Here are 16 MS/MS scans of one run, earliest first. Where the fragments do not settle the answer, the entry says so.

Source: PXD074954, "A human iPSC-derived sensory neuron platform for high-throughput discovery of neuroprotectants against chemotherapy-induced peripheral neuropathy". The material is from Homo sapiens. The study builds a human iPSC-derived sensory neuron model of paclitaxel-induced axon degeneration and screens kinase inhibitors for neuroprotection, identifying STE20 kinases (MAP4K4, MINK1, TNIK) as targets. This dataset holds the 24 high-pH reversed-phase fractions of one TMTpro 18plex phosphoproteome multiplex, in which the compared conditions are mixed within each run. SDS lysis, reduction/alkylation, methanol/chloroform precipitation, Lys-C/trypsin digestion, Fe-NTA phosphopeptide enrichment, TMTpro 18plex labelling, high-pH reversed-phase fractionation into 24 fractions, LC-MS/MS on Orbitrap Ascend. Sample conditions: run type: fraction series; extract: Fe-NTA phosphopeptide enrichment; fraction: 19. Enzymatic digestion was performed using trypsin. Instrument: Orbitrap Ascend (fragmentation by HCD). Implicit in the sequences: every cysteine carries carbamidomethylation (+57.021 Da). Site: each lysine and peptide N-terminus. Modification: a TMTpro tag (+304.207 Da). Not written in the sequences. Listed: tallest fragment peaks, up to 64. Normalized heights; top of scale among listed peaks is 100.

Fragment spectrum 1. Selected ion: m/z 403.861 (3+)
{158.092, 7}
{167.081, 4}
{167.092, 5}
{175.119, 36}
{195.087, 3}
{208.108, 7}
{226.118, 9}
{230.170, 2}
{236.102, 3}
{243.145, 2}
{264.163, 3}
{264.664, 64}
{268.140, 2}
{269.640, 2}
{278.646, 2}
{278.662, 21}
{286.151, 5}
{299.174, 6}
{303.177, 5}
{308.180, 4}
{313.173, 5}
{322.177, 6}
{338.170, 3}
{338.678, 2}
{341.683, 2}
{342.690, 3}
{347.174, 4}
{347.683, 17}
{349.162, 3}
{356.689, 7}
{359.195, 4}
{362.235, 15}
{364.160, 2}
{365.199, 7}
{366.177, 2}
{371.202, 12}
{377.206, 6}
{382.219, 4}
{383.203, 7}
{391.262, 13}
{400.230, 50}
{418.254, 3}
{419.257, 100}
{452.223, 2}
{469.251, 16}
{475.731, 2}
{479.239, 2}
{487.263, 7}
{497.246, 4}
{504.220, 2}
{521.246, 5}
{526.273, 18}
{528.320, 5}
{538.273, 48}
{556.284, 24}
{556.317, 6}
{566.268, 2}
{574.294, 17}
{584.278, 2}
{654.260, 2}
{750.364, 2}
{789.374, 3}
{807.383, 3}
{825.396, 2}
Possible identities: {"GGHSS[Phospho]PQR": 0.90, "GGHS[Phospho]SPQR": 0.10}
PTMs: phosphorylation on S5
Protein: Neurabin-1 (PPP1R9A, Q9ULJ8)
Organism: Homo sapiens
Neutral mass: 1208.561 Da
Matched peaks (top candidate):
158.092 y1-NH3
167.092 int GH-CO
175.119 y1
195.087 int GH
226.118 int PQ
278.646 y5-H3PO4(2+)
278.662 b3(2+)
286.151 y2-NH3
303.177 y2
313.173 b4-H2O(2+)
322.177 b4(2+)
347.174 y6-H3PO4(2+)
356.689 b5-H3PO4(2+)
362.235 b1
371.202 prec-H3PO4(3+)
382.219 y3-H2O
383.203 y3-NH3
391.262 a2
400.230 y3
419.257 b2
469.251 y4-H3PO4
528.320 a3
556.284 y5-H3PO4
556.317 b3
654.260 y5
750.364 y7-H3PO4

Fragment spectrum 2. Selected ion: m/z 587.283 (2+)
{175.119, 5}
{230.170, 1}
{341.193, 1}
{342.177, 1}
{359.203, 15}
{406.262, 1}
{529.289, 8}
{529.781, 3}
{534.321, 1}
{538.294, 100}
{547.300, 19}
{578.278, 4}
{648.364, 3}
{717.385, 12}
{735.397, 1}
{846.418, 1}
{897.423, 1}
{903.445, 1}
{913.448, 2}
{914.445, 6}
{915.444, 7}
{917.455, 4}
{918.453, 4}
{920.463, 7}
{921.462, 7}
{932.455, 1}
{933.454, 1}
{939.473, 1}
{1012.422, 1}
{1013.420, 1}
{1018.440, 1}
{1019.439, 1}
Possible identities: {"TQNS[Phospho]PSR": 0.98}
PTMs: phosphorylation on S4
Protein: E3 ubiquitin-protein ligase SH3RF3 (SH3RF3, Q8TEJ3)
Organism: Homo sapiens
Neutral mass: 1172.551 Da
Matched peaks:
175.119 y1
341.193 y3-H2O
342.177 y3-NH3
359.203 y3
406.262 b1
534.321 b2
538.294 prec-H3PO4(2+)
578.278 prec-H2O(2+)
648.364 b3
717.385 b4-H3PO4

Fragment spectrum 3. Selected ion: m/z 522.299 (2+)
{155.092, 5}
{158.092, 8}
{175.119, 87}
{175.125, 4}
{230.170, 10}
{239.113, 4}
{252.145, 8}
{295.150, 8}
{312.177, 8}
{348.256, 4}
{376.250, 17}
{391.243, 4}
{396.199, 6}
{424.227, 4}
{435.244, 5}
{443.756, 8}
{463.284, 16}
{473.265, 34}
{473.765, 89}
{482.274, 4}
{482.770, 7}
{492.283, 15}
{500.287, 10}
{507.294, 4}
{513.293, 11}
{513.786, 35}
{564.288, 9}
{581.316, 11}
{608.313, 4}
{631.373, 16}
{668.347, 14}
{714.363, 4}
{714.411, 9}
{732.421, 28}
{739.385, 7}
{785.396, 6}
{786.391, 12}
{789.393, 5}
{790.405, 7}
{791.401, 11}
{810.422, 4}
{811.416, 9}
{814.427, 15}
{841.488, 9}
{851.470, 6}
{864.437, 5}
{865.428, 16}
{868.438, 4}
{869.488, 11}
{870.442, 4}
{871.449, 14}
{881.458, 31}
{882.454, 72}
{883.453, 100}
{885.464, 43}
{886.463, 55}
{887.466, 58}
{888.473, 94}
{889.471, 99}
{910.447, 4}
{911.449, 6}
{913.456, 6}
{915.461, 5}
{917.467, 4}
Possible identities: {"ASPATHR": 0.98}
PTMs: only the fixed ones
Protein: Serine/arginine repetitive matrix protein 2 (SRRM2, Q9UQ35)
Organism: Homo sapiens
Neutral mass: 1042.583 Da
Matched peaks:
158.092 y1-NH3
175.119 y1
295.150 y2-NH3
312.177 y2
348.256 a1
376.250 b1
396.199 y3-NH3
435.244 b6(2+)
463.284 b2
513.293 prec-H2O(2+)
513.786 prec-NH3(2+)
564.288 y5-NH3
581.316 y5
631.373 b4
668.347 y6
714.411 b5-H2O
732.421 b5
851.470 b6-H2O

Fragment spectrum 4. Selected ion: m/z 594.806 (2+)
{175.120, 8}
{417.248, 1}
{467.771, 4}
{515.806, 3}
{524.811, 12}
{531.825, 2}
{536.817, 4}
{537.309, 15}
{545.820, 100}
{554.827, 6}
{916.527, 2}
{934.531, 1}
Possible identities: {"RS[Phospho]GSLER": 0.45, "RSGS[Phospho]LER": 0.45}
Neutral mass: 1187.597 Da
Matched peaks (top candidate):
175.120 y1
417.248 y3
545.820 prec-H3PO4(2+)
916.527 b6-H3PO4

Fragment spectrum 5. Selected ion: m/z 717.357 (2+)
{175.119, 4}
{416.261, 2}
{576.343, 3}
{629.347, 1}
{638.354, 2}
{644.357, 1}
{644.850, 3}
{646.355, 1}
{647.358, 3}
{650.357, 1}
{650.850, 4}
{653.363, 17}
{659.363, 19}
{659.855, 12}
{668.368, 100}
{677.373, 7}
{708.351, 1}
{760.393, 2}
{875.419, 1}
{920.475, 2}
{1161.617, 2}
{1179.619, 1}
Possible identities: {"RDSTSS[Phospho]LQR": 0.40, "RDSTS[Phospho]SLQR": 0.25, "RDS[Phospho]TSSLQR": 0.15, "RDST[Phospho]SSLQR": 0.15}
Protein: Inactive rhomboid protein 1 (RHBDF1, Q96CC6)
Organism: Homo sapiens
Neutral mass: 1432.699 Da
Matched peaks (top candidate):
175.119 y1
416.261 y3
576.343 b2
646.355 b3-NH3
668.368 prec-H3PO4(2+)
708.351 prec-H2O(2+)
760.393 y7-H3PO4
875.419 y8-H3PO4
920.475 b6-H3PO4
1161.617 b8-H3PO4

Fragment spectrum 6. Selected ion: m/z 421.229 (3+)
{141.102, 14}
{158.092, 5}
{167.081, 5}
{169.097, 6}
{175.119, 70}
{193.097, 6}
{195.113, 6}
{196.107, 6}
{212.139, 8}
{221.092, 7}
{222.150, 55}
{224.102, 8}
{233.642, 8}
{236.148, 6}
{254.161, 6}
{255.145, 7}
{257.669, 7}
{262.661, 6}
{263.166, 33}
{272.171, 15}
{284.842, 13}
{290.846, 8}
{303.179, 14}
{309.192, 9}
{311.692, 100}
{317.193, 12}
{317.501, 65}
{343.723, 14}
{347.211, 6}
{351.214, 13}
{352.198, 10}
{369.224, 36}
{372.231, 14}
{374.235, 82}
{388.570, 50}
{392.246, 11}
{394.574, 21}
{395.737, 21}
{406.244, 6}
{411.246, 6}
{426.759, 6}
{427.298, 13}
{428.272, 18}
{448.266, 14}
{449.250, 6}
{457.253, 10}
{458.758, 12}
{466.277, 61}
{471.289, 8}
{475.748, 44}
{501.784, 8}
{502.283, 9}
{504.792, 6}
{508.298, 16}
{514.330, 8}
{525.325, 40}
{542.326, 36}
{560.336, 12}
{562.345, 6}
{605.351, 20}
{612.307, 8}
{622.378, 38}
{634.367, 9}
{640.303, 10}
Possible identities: {"S[Phospho]PAPRPPR": 0.99}
PTMs: phosphorylation on S1
Protein: Matrix metalloproteinase-14 (MMP14, P50281)
Organism: Homo sapiens
Neutral mass: 1260.665 Da
Matched peaks:
141.102 int PA-CO
158.092 y1-NH3
169.097 int PA
175.119 y1
195.113 int PP
254.161 y2-H2O
255.145 y2-NH3
263.166 y4(2+)
272.171 y2
303.179 y5-NH3(2+)
311.692 y5(2+)
347.211 y6(2+)
351.214 y3-H2O
352.198 y3-NH3
369.224 y3
388.570 prec-H3PO4(3+)
395.737 y7(2+)
448.266 int PRPP
471.289 b2-H3PO4
508.298 y4-NH3
525.325 y4
542.326 b3-H3PO4
605.351 y5-NH3
612.307 a3
622.378 y5
640.303 b3

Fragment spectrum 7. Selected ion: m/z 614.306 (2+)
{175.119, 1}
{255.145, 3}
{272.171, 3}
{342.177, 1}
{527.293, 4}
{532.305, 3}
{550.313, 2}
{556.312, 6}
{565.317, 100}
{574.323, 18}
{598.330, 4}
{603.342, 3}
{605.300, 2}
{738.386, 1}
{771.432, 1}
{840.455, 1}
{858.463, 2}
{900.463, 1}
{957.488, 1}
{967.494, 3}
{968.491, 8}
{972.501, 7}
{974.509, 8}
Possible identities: {"SAS[Phospho]APASPR": 0.60, "S[Phospho]ASAPASPR": 0.40}
Protein: Catenin delta-2 (CTNND2, Q9UQB3)
Organism: Homo sapiens
Neutral mass: 1226.597 Da
Matched peaks (top candidate):
175.119 y1
255.145 y2-NH3
272.171 y2
342.177 y3-NH3
527.293 y5
532.305 b3-H3PO4
565.317 prec-H3PO4(2+)
598.330 y6
603.342 b4-H3PO4
605.300 prec-H2O(2+)
738.386 y8-H3PO4
771.432 b6-H3PO4
858.463 b7-H3PO4

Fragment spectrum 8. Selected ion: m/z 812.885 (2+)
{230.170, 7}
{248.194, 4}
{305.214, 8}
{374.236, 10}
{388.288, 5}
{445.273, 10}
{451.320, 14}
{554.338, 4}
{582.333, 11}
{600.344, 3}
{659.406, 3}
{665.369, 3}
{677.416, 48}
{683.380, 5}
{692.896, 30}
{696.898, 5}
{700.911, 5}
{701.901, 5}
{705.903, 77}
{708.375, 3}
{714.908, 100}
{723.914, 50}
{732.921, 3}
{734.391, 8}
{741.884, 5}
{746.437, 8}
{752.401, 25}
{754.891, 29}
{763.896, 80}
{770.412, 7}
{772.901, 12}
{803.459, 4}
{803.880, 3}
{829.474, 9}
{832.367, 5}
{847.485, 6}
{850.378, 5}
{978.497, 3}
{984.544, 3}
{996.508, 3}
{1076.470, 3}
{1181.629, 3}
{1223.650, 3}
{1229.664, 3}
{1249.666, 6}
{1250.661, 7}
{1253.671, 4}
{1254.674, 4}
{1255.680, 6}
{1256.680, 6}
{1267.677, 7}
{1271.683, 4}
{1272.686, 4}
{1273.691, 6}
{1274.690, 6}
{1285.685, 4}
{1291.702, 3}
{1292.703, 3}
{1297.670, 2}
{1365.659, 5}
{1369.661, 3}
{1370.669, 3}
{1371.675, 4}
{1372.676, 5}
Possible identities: {"S[Phospho]AHTS[Phospho]PEK": 0.99}
PTMs: phosphorylation on S1 and phosphorylation on S5
Protein: C-Jun-amino-terminal kinase-interacting protein 3 (MAPK8IP3, Q9UPT6)
Organism: Homo sapiens
Neutral mass: 1623.755 Da
Matched peaks:
305.214 intact tag
445.273 b2-H3PO4
451.320 y1
582.333 b3-H3PO4
659.406 y3-H2O
677.416 y3
683.380 b4-H3PO4
746.437 y4-H3PO4
763.896 prec-H3PO4(2+)
803.880 prec-H2O(2+)
847.485 y5-H3PO4
850.378 b5-H3PO4
984.544 y6-H3PO4
1076.470 b7-H3PO4

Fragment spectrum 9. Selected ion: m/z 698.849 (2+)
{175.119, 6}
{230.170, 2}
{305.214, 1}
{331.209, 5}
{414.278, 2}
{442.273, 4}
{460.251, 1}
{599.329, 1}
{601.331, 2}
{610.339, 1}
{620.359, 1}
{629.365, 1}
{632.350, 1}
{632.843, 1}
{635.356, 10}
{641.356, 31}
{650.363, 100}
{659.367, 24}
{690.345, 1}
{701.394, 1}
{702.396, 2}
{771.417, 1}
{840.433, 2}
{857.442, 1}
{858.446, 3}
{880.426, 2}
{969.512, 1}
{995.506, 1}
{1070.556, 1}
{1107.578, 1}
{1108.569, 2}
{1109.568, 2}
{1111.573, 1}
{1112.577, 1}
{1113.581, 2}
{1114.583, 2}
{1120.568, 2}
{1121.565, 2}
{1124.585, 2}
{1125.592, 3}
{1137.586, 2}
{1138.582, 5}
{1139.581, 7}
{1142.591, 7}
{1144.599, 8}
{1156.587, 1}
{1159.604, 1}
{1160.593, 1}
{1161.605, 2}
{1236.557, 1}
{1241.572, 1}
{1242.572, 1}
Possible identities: {"HS[Phospho]SQIEGVR": 0.45, "HSS[Phospho]QIEGVR": 0.45}
Protein: Bromodomain and WD repeat-containing protein 3 (BRWD3, Q6RI45)
Organism: Homo sapiens
Neutral mass: 1395.683 Da
Matched peaks (top candidate):
175.119 y1
305.214 intact tag
331.209 y3
414.278 a1
442.273 b1
460.251 y4
701.394 y6
857.442 y8-H3PO4

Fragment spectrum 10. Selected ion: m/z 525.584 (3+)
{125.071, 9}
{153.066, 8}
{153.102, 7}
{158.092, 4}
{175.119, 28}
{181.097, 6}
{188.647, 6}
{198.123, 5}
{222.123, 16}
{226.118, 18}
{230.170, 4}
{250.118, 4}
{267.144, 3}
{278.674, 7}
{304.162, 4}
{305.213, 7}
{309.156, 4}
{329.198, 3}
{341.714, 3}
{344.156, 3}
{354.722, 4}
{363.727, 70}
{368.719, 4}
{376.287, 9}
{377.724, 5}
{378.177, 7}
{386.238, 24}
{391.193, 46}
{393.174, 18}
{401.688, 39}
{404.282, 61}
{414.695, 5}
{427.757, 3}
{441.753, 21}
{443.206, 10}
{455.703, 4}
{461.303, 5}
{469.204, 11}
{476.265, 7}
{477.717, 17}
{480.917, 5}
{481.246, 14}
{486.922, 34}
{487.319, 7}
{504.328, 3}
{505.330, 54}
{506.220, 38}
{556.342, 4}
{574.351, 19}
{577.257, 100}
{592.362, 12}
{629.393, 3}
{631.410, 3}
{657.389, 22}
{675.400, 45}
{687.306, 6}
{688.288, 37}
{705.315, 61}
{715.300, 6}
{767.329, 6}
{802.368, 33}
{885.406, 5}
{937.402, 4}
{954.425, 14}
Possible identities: {"VTST[Phospho]PQADSER": 0.99}
PTMs: phosphorylation on T4
Protein: NHS-like protein 2 (NHSL2, Q5HYW2)
Organism: Homo sapiens
Neutral mass: 1573.730 Da
Matched peaks:
158.092 y1-NH3
175.119 y1
198.123 int PQ-CO
226.118 int PQ
304.162 y2
305.213 intact tag
344.156 y6-H2O(2+)
376.287 a1
391.193 y3
393.174 y7-NH3(2+)
401.688 y7(2+)
404.282 b1
443.206 y8-H3PO4(2+)
487.319 b2-H2O
505.330 b2
506.220 y4
574.351 b3-H2O
577.257 y5
592.362 b3
675.400 b4-H3PO4
687.306 y6-H2O
688.288 y6-NH3
705.315 y6
802.368 y7
885.406 y8-H3PO4

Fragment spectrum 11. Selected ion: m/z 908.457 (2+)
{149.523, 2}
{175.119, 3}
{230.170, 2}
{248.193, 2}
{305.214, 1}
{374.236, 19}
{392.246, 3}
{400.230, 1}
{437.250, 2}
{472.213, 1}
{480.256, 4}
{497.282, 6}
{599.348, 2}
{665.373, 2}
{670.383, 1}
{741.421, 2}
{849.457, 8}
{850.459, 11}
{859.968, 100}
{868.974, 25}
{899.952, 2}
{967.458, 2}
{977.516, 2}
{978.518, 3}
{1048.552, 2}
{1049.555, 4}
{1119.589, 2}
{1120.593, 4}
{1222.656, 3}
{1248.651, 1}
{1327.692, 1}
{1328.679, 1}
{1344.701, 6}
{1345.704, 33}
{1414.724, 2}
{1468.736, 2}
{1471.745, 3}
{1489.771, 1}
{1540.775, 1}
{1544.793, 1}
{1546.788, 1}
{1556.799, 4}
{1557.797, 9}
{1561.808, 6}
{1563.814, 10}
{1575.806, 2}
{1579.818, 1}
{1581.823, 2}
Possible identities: {"S[Phospho]PQAAQPSPAPPGAR": 0.99}
PTMs: phosphorylation on S1
Protein: Potassium/sodium hyperpolarization-activated cyclic nucleotide-gated channel 4 (HCN4, Q9Y3Q4)
Organism: Homo sapiens
Neutral mass: 1814.899 Da
Matched peaks:
175.119 y1
305.214 intact tag
400.230 y4
472.213 b1
480.256 y5-NH3
497.282 y5
599.348 b3-H3PO4
665.373 y7
670.383 b4-H3PO4
741.421 b5-H3PO4
849.457 y9
967.458 b6
977.516 y10
1048.552 y11
1119.589 y12
1344.701 y14

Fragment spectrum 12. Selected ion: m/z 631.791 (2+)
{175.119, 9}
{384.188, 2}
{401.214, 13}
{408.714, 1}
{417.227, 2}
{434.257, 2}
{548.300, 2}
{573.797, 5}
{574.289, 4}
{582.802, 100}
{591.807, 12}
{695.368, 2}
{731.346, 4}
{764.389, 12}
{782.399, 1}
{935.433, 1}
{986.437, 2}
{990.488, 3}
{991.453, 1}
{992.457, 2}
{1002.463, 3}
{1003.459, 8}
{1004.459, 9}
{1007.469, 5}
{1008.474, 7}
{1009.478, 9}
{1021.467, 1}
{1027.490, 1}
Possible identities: {"ENFS[Phospho]PER": 0.99}
PTMs: phosphorylation on S4
Protein: E3 ubiquitin-protein ligase RBBP6 (RBBP6, Q7Z6E9)
Organism: Homo sapiens
Neutral mass: 1261.567 Da
Matched peaks:
175.119 y1
384.188 y3-NH3
401.214 y3
434.257 b1
548.300 b2
582.802 prec-H3PO4(2+)
695.368 b3
731.346 y6-H3PO4
764.389 b4-H3PO4
990.488 b6-H3PO4

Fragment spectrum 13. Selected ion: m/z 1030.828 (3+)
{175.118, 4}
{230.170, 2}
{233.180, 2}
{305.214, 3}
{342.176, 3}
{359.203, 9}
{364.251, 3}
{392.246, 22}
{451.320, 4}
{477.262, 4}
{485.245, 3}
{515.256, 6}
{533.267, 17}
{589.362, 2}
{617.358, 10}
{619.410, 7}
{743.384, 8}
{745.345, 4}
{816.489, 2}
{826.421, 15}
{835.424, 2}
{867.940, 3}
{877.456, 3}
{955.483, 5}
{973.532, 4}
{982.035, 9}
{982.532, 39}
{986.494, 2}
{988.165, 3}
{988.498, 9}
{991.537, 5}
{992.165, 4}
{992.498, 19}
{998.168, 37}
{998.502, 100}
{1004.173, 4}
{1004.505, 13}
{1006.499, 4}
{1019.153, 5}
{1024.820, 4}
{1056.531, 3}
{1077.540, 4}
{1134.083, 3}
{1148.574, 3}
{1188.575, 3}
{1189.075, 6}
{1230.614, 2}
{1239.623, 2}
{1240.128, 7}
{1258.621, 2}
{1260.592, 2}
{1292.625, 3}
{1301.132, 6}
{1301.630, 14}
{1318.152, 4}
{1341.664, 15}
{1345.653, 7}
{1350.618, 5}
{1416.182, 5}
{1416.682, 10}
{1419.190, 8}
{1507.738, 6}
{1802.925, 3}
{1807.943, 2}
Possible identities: {"SPGAPSAGEAEARPS[Phospho]PSTTPLPDSSPSR": 0.90}
PTMs: phosphorylation on S15
Protein: NHS-like protein 1 (NHSL1, Q5SYE7)
Organism: Homo sapiens
Neutral mass: 3089.462 Da
Matched peaks:
175.118 y1
305.214 intact tag
342.176 y3-NH3
359.203 y3
364.251 a1
392.246 b1
515.256 y5-H2O
533.267 y5
589.362 a4
617.358 b4
743.384 b13(2+)
745.345 y7
826.421 b15-H3PO4(2+)
867.940 y17-H3PO4(2+)
955.483 y9
998.168 prec-H3PO4(3+)
998.502 prec-H3PO4(3+) 13C
1024.820 prec-H2O(3+)
1056.531 y10
1188.575 y24-H3PO4(2+)
1189.075 y24-H3PO4(2+) 13C
1230.614 b23-H3PO4(2+)
1258.621 b11
1301.132 y27-H3PO4(2+)
1301.630 y27-H3PO4(2+) 13C
1341.664 y13
1507.738 y15-H3PO4

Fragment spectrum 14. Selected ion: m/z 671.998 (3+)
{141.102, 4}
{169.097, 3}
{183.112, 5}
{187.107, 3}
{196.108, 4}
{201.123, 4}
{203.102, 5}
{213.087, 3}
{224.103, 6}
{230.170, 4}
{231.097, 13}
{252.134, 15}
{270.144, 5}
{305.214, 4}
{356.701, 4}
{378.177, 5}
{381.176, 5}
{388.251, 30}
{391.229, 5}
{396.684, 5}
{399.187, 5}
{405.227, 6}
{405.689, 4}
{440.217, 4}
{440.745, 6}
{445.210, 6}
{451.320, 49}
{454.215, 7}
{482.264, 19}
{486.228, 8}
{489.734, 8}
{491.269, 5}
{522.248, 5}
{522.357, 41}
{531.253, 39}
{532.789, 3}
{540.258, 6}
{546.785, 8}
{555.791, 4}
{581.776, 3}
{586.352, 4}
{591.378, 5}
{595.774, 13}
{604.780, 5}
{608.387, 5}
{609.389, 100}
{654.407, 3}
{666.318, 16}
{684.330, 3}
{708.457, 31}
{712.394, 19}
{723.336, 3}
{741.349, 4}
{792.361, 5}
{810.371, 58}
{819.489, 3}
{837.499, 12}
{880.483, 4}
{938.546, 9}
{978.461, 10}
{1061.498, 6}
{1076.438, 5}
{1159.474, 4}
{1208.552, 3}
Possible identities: {"T[Phospho]PTGS[Phospho]PATEVSAK": 0.99}
PTMs: phosphorylation on T1 and phosphorylation on S5
Protein: Lysine-specific demethylase 2B (KDM2B, Q8NHM5)
Organism: Homo sapiens
Neutral mass: 2012.972 Da
Matched peaks:
141.102 int PA-CO
169.097 int PA
187.107 int VS
203.102 int TE-CO
213.087 int TE-H2O
231.097 int TE
252.134 int PAT-H2O
270.144 int PAT
305.214 intact tag
399.187 int PATE
451.320 y1
486.228 b1
522.357 y2
586.352 b3-H3PO4
591.378 y3-H2O
609.389 y3
666.318 prec-NH3(3+)
684.330 b3
708.457 y4
723.336 b4-H2O
741.349 b4
810.371 b5-H3PO4
819.489 y5-H2O
837.499 y5
938.546 y6
978.461 b7-H3PO4
1076.438 b7
1159.474 b8-H2O
1208.552 b9-H3PO4

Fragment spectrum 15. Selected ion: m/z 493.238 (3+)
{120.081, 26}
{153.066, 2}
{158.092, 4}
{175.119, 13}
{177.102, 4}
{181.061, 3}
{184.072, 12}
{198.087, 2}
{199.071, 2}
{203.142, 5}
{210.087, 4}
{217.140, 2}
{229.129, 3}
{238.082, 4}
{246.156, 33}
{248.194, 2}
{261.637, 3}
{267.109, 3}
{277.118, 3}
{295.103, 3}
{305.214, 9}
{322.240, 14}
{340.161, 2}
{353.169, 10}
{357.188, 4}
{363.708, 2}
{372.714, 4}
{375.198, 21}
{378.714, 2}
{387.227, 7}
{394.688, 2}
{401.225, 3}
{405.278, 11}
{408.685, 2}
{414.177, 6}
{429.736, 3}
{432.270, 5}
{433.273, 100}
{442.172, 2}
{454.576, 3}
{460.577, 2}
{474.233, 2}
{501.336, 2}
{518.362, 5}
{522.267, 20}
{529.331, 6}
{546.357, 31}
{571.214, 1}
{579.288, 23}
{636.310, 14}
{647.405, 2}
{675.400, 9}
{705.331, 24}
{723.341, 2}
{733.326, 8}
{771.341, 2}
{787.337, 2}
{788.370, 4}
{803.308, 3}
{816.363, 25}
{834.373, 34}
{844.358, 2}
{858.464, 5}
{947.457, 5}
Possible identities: {"QLES[Phospho]GGFEAR": 0.99}
PTMs: phosphorylation on S4
Protein: Exocyst complex component 8 (EXOC8, Q8IYI6)
Organism: Homo sapiens
Neutral mass: 1476.692 Da
Matched peaks:
120.081 immonium F
158.092 y1-NH3
175.119 y1
229.129 y2-NH3
246.156 y2
261.637 y4(2+)
277.118 int FE
305.214 intact tag
353.169 y7-H3PO4(2+)
357.188 y3-H2O
375.198 y3
405.278 a1
433.273 b1
460.577 prec-H3PO4(3+)
474.233 y9-H3PO4(2+)
518.362 a2
522.267 y4
529.331 b2-NH3
546.357 b2
579.288 y5
636.310 y6
647.405 a3
675.400 b3
705.331 y7-H3PO4
803.308 y7
834.373 y8-H3PO4
858.464 b6-H3PO4
947.457 y9-H3PO4

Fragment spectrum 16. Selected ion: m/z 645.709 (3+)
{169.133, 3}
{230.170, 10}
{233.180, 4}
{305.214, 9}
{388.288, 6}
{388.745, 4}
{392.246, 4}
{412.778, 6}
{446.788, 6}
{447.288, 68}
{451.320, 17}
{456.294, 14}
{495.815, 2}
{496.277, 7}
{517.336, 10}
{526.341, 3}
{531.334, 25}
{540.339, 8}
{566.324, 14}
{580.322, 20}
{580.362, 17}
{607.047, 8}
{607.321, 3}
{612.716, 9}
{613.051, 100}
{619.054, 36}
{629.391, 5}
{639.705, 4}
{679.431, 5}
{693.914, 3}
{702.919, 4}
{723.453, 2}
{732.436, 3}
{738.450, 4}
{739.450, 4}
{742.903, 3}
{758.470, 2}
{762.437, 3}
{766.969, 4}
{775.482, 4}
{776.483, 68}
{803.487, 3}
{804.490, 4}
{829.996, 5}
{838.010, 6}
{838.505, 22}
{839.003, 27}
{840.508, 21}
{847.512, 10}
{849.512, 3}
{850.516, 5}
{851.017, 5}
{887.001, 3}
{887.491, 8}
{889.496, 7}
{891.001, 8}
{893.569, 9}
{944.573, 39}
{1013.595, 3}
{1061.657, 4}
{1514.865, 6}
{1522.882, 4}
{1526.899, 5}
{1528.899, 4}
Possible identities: {"SKS[Phospho]PAPVEK": 0.99}
PTMs: phosphorylation on S3
Protein: Zinc finger protein 608 (ZNF608, Q9ULD9)
Organism: Homo sapiens
Neutral mass: 1934.105 Da
Matched peaks:
305.214 intact tag
388.745 y4(2+)
392.246 b1
412.778 b2(2+)
447.288 b3-H3PO4(2+)
451.320 y1
495.815 b4-H3PO4(2+)
496.277 b3(2+)
531.334 b5-H3PO4(2+)
580.322 b5(2+)
580.362 y2
613.051 prec-H3PO4(3+)
629.391 b7-H3PO4(2+)
639.705 prec-H2O(3+)
679.431 y3
693.914 b8-H3PO4(2+)
723.453 y8-H3PO4(2+)
742.903 b8(2+)
758.470 y4-H2O
776.483 y4
893.569 b3-H3PO4
944.573 y6
1013.595 y7-H3PO4
1061.657 b5-H3PO4